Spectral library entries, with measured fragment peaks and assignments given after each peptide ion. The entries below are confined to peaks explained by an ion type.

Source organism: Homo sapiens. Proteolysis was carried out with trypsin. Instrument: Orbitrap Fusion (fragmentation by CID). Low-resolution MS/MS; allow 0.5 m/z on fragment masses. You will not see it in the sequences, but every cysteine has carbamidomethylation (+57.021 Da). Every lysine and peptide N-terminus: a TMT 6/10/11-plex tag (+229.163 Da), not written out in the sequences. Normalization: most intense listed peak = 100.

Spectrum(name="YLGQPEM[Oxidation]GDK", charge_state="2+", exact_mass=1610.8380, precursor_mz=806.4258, peaks=[(376.29,89,"y1"),(393.31,32,"b1"),(506.37,32,"b2"),(691.33,100,"b4"),(692.42,17,"b4 iso1"),(695.39,16,"y4"),(788.47,37,"b5"),(797.69,59,"p-H2O^2+"),(917.46,27,"b6"),(921.38,80,"y6"),(1106.61,42,"y8")])
Estimated confidence: 99%